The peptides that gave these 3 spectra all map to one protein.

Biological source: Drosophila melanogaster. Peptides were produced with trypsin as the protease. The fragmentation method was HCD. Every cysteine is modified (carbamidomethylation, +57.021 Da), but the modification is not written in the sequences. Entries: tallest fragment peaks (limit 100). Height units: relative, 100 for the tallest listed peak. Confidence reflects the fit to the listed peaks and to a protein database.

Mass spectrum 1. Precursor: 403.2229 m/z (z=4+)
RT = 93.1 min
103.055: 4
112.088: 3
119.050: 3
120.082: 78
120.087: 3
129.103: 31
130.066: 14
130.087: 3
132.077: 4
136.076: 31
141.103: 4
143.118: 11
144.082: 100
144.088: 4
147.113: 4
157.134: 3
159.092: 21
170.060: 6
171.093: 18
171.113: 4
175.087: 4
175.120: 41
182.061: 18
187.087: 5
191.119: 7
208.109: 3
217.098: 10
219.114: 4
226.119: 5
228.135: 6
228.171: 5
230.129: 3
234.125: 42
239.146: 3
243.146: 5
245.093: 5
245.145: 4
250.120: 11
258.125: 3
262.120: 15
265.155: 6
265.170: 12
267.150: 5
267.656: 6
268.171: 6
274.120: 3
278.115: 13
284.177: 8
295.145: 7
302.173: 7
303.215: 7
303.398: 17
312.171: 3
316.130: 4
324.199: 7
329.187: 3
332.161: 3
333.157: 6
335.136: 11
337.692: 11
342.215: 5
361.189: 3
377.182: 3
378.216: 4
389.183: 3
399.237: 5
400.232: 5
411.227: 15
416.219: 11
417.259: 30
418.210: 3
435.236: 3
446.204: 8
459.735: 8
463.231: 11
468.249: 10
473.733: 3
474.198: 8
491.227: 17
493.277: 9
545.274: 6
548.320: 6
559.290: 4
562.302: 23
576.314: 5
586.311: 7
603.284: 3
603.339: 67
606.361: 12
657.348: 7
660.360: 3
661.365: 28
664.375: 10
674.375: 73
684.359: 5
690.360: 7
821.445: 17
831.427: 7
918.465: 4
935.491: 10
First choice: VKNYGINFAWNKR
P(correct): 99%
Runners-up: none
Peaks accounted for: 112.09 is imm R-NH3, 120.08 is imm F, 136.08 is imm Y, 143.12 is GI-CO internal, 159.09 is imm W, 171.11 is GI internal, 175.12 is y1+, 191.12 is FA-CO internal, 219.11 is FA internal, 228.14 is IN internal, 228.17 is b2+, 230.13 is AW-CO internal, 234.13 is NF-CO internal, 243.15 is KN internal, 250.12 is NY-CO internal, 258.13 is AW internal, 262.12 is NF internal, 278.12 is NY internal, 302.17 is y4++, 303.22 is y2+, 329.19 is b6-H2O++, 333.16 is NFA internal, 335.14 is NYG internal, 337.69 is y5++, 342.22 is b3+, 400.23 is y3-NH3+, 411.23 is y6++, 417.26 is y3+, 459.74 is y7-NH3++, 463.23 is KNYG internal, 468.25 is y7++, 545.27 is b5-NH3+, 562.30 is b5+, 586.31 is y4-NH3+, 603.34 is y4+, 657.35 is y5-NH3+, 674.38 is y5+, 821.45 is y6+, 918.47 is y7-NH3+, 935.49 is y7+

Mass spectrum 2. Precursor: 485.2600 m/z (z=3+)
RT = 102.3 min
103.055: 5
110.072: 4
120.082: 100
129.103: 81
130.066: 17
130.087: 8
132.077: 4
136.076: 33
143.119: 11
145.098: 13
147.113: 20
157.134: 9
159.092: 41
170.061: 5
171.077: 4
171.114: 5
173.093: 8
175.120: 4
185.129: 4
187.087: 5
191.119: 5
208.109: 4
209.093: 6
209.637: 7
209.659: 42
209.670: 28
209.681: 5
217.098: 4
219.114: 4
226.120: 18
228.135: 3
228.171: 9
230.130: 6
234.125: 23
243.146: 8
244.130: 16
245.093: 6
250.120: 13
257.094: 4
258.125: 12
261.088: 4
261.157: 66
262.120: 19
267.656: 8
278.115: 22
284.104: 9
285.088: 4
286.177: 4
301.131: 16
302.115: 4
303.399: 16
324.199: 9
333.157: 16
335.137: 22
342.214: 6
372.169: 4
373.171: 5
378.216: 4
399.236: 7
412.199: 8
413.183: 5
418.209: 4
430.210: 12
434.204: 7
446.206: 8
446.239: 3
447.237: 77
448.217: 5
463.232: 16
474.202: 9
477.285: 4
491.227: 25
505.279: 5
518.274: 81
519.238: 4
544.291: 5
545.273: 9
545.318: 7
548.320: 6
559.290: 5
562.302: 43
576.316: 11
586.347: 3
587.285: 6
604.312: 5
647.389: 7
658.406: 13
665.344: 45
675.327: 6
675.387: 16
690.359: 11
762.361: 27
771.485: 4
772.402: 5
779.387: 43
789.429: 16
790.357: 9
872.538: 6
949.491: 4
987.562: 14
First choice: VKNYGINFAWNK
P(correct): 99%
Runners-up: none
Peaks accounted for: 120.08 is imm F, 129.10 is y1-H2O+, 130.09 is y1-NH3+, 136.08 is imm Y, 143.12 is GI-CO internal, 147.11 is y1+, 159.09 is imm W, 171.11 is GI internal, 191.12 is FA-CO internal, 219.11 is FA internal, 228.14 is IN internal, 228.17 is b2+, 230.13 is AW-CO internal, 234.13 is NF-CO internal, 243.15 is y2-H2O+, 244.13 is y2-NH3+, 250.12 is NY-CO internal, 258.13 is AW internal, 261.16 is y2+, 262.12 is NF internal, 278.12 is NY internal, 301.13 is WN internal, 333.16 is NFA internal, 335.14 is NYG internal, 342.21 is b3+, 372.17 is AWN internal, 430.21 is y3-NH3+, 446.24 is INFA internal, 447.24 is y3+, 463.23 is KNYG internal, 477.29 is a4+, 505.28 is b4+, 518.27 is y4+, 519.24 is NFAW internal, 544.29 is b5-H2O+, 545.27 is b5-NH3+, 562.30 is b5+, 647.39 is a6+, 665.34 is y5+, 675.39 is b6+, 762.36 is y6-NH3+, 772.40 is b7-NH3+, 779.39 is y6+, 789.43 is b7+, 949.49 is y8+

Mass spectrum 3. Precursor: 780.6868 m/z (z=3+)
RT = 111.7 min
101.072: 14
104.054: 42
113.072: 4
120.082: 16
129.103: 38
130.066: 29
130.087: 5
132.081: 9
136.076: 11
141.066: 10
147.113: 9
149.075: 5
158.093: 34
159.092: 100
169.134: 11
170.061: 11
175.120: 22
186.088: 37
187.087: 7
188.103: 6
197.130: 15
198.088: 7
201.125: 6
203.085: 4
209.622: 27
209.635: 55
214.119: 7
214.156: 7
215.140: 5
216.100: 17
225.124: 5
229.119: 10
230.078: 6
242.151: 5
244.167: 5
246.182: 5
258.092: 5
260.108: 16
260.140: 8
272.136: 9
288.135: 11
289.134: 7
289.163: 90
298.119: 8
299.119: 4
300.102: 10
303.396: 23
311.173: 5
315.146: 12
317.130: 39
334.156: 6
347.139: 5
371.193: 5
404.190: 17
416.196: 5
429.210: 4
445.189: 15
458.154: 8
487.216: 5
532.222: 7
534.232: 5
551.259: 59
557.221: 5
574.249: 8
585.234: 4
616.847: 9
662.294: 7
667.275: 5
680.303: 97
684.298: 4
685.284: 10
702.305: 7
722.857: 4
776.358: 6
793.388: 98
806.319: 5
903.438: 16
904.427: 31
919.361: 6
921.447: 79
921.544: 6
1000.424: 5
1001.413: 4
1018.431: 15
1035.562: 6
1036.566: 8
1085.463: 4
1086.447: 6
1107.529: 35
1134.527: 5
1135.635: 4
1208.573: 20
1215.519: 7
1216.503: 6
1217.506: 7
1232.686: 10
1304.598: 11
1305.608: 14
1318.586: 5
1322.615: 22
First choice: NAMQSGTDNVNTWQIEFDNR
P(correct): 99%
Runners-up: none
Peaks accounted for: 101.07 is imm Q, 104.05 is imm M, 120.08 is imm F, 158.09 is a2+, 159.09 is imm W, 175.12 is y1+, 186.09 is b2+, 188.10 is QS-CO internal, 198.09 is QS-H2O internal, 203.09 is AM internal, 214.12 is NV internal, 214.16 is QI-CO internal, 216.10 is QS internal, 230.08 is DN internal, 242.15 is QI internal, 260.11 is MQ internal, 260.14 is TW-CO internal, 272.14 is y2-NH3+, 288.14 is TW internal, 289.13 is a3+, 289.16 is y2+, 299.12 is b3-H2O+, 300.10 is b3-NH3+, 315.15 is WQ internal, 317.13 is b3+, 347.14 is MQS internal, 371.19 is QIE internal, 404.19 is y3+, 416.20 is TWQ internal, 429.21 is NVNT internal, 445.19 is b4+, 532.22 is b5+, 534.23 is y4-NH3+, 551.26 is y4+, 662.29 is y5-H2O+, 680.30 is y5+, 776.36 is y6-NH3+, 793.39 is y6+, 903.44 is y7-H2O+, 904.43 is y7-NH3+, 919.36 is b9+, 921.45 is y7+, 1000.42 is b10-H2O+, 1001.41 is b10-NH3+, 1018.43 is b10+, 1107.53 is y8+, 1208.57 is y9+, 1215.52 is b12-H2O+, 1216.50 is b12-NH3+, 1217.51 is b12-NH3+ 13C, 1304.60 is y10-H2O+, 1305.61 is y10-H2O+ 13C, 1322.62 is y10+

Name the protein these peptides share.
NADH dehydrogenase [ubiquinone] iron-sulfur protein 4, mitochondrial (ND-18, Q9VWI0).

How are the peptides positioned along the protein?
NAMQSGTDNVNTWQIEFDNR (92-111), VKNYGINFAWNK (165-176), VKNYGINFAWNKR (165-177).

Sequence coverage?
33 out of 183 residues (18%).